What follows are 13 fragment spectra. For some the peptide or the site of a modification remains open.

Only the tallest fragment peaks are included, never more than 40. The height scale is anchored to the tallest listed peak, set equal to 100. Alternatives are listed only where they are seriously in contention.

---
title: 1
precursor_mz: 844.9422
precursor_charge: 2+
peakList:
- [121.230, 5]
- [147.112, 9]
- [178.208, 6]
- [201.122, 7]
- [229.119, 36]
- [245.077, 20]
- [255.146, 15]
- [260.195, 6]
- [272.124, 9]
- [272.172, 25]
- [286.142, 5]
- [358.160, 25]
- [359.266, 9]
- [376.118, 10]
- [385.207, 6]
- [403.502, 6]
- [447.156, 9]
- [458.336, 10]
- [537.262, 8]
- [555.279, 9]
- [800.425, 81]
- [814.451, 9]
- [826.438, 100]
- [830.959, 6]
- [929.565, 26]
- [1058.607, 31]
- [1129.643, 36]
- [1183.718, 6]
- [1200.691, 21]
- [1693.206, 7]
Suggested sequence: none found

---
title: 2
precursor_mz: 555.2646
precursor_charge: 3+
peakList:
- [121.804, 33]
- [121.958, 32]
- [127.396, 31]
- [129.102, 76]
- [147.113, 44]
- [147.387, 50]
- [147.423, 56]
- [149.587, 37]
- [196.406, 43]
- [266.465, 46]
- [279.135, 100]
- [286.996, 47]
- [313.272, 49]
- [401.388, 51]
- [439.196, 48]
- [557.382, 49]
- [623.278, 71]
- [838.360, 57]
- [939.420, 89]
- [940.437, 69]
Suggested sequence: no reliable match

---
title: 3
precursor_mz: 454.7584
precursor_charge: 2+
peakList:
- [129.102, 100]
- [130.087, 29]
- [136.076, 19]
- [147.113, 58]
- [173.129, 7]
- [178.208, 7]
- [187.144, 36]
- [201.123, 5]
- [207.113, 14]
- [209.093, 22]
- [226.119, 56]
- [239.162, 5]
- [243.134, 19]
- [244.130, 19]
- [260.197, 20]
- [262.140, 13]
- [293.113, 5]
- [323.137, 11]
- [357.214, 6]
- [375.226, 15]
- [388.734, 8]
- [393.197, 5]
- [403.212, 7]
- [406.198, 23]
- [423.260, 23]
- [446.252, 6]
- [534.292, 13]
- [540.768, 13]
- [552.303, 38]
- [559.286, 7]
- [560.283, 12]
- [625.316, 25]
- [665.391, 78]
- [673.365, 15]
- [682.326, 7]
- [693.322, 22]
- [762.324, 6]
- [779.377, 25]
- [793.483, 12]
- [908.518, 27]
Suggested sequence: DKIEYLK (98%)
Chemical formula: C42H69N9O13
Fragment ions: {"147.113": "y1", "260.197": "y2", "423.260": "y3", "552.303": "y4", "665.391": "y5", "793.483": "y6", "244.130": "b2", "357.214": "b3", "129.102": "y1-H2O", "130.087": "y1-NH3", "534.292": "y4-H2O", "388.734": "y6-NH3²⁺", "226.119": "b2-H2O", "243.134": "internal-IE", "293.113": "internal-EY", "406.198": "internal-IEY", "136.076": "immonium Y"}

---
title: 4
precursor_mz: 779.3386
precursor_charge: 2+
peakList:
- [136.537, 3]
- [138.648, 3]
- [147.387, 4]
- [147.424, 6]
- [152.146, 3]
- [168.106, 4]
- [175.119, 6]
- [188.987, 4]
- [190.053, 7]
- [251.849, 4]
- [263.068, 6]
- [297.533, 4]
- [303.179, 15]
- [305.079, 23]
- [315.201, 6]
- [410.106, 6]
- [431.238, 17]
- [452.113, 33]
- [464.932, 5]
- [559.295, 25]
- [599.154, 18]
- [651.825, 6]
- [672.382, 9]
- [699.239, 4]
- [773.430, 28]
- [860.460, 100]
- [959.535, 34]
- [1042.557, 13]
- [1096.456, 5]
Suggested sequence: no confident match

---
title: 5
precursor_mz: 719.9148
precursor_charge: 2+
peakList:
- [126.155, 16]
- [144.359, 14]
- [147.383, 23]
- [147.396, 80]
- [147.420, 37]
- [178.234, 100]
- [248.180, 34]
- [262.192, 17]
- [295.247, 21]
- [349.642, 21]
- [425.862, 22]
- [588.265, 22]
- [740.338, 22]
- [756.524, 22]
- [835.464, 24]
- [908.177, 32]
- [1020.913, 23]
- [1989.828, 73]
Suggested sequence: no peptide assigned

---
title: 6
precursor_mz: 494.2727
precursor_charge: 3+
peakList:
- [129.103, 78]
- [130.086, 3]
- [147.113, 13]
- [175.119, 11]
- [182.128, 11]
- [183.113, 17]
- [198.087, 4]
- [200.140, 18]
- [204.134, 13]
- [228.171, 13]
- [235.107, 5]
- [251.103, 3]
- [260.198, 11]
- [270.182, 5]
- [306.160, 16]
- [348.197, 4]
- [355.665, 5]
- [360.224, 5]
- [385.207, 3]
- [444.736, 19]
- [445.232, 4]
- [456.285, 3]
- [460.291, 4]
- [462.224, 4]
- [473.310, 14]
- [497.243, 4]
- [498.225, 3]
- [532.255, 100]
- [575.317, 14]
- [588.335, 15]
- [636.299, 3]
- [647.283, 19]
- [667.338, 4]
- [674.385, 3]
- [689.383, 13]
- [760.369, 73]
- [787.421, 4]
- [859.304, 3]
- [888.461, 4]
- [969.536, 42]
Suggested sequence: unidentified

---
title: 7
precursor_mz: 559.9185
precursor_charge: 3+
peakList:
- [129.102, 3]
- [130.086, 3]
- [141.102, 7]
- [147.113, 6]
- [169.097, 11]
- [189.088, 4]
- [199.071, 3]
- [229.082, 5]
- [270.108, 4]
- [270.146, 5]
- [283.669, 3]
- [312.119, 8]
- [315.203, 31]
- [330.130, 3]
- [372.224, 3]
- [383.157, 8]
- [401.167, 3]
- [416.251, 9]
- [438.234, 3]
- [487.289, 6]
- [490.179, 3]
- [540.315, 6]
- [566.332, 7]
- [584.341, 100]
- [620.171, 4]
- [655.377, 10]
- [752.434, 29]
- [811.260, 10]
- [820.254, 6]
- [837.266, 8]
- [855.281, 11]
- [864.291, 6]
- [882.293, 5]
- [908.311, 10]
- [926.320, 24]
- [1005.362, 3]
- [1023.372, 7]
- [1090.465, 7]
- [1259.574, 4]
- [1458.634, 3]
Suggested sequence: no reliable match

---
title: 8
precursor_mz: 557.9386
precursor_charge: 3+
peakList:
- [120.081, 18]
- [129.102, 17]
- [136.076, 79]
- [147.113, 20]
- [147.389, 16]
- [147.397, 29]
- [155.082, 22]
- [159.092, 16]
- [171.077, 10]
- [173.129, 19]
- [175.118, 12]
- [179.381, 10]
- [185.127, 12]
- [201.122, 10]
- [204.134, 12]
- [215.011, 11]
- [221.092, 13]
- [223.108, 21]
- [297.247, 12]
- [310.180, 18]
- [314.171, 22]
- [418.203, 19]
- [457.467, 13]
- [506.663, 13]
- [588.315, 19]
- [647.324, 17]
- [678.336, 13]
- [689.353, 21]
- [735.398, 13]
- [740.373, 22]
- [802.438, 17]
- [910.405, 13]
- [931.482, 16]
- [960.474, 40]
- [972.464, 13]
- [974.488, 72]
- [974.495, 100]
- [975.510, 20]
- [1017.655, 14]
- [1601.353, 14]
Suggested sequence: AGSYYGVPHSTLEYK (85%) / something else (15%)
Chemical formula: C77H110N18O24
Fragment ions: {"147.113": "y1", "310.180": "y2", "740.373": "y6", "974.495": "y8", "647.324": "y11²⁺", "129.102": "y1-H2O", "136.076": "immonium Y"}

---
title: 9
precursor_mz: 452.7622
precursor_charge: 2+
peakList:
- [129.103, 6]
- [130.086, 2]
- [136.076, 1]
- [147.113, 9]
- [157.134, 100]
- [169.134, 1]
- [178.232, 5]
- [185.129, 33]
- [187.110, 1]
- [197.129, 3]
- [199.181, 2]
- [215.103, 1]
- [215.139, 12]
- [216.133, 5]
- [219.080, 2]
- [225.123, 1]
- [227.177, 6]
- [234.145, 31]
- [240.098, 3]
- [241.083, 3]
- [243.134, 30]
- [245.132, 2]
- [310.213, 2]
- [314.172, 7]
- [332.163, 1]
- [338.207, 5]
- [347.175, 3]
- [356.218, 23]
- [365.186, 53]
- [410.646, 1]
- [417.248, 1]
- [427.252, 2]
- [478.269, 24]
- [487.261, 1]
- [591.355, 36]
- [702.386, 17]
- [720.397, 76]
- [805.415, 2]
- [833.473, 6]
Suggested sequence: ALELIMSK (99%)
Chemical formula: C40H73N9O12S
Fragment ions: {"147.113": "y1", "234.145": "y2", "365.186": "y3", "478.269": "y4", "591.355": "y5", "720.397": "y6", "833.473": "y7", "417.248": "y7²⁺", "185.129": "b2", "314.172": "b3", "427.252": "b4", "129.103": "y1-H2O", "130.086": "y1-NH3", "216.133": "y2-H2O", "347.175": "y3-H2O", "702.386": "y6-H2O", "157.134": "a2", "199.181": "internal-LI-CO", "215.139": "internal-LE-CO", "219.080": "internal-MS", "225.123": "internal-LE-H2O", "227.177": "internal-LI", "243.134": "internal-LE", "245.132": "internal-IM", "332.163": "internal-IMS", "338.207": "internal-LEL-H2O", "356.218": "internal-LEL", "487.261": "internal-ELIM"}

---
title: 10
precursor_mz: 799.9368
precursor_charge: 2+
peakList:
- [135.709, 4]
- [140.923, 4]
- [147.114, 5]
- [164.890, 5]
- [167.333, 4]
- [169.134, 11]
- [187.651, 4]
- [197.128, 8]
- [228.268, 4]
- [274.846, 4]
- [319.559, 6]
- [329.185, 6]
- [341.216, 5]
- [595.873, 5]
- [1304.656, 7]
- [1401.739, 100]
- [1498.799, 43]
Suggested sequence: unknown

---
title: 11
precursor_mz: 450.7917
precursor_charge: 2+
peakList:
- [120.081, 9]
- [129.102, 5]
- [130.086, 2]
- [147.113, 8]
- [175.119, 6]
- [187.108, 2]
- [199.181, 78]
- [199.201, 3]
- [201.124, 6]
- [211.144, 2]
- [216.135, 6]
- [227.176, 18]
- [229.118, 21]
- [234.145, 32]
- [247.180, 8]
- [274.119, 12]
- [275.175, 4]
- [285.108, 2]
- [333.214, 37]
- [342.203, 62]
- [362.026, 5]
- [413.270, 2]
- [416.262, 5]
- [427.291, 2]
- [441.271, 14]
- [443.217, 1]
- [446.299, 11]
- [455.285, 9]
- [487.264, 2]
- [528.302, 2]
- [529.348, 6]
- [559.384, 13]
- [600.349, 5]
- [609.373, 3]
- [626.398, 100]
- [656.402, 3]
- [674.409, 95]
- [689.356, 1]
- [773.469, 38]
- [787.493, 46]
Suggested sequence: LLDLIVSK (99%)
Chemical formula: C42H77N9O12
Fragment ions: {"147.113": "y1", "234.145": "y2", "333.214": "y3", "446.299": "y4", "559.384": "y5", "674.409": "y6", "787.493": "y7", "227.176": "b2", "342.203": "b3", "455.285": "b4", "129.102": "y1-H2O", "130.086": "y1-NH3", "216.135": "y2-H2O", "656.402": "y6-H2O", "199.181": "a2", "427.291": "a4", "187.108": "internal-VS", "201.124": "internal-LD-CO", "229.118": "internal-LD", "441.271": "internal-DLIV"}

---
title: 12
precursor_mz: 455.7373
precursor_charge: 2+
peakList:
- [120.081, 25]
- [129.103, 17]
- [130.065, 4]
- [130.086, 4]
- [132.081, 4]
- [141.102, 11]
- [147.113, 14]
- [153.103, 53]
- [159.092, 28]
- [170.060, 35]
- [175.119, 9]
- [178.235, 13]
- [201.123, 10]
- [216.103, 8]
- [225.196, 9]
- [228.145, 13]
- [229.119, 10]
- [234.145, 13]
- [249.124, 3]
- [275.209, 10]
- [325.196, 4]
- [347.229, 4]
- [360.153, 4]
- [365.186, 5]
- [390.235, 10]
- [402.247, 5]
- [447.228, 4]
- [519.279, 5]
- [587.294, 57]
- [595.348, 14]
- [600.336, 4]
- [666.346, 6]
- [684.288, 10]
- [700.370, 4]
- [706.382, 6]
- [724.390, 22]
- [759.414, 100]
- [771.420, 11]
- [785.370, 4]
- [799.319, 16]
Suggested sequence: WETFLSK (90%)
Chemical formula: C44H63N9O12
Fragment ions: {"147.113": "y1", "234.145": "y2", "347.229": "y3", "595.348": "y5", "724.390": "y6", "129.103": "y1-H2O", "130.086": "y1-NH3", "706.382": "y6-H2O", "447.228": "precursor-NH3²⁺", "120.081": "immonium F", "159.092": "immonium W"}

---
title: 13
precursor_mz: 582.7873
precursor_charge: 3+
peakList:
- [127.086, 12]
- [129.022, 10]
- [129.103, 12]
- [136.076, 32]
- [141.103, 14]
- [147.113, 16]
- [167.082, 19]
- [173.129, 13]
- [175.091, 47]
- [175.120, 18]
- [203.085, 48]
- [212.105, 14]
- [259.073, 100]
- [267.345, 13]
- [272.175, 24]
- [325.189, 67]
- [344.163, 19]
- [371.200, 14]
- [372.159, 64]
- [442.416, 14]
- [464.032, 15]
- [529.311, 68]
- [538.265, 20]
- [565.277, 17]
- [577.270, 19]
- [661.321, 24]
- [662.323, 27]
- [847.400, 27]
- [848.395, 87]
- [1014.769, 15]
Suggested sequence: no confident match

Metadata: Species in the dataset: Spodoptera frugiperda and Trichoplusia ni. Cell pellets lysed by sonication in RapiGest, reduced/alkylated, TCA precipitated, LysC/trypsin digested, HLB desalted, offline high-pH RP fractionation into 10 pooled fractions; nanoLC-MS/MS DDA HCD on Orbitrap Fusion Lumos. The proteins underwent trypsin digestion. Processing: isotope clusters collapsed and converted to charge 1; other peaks left as measured.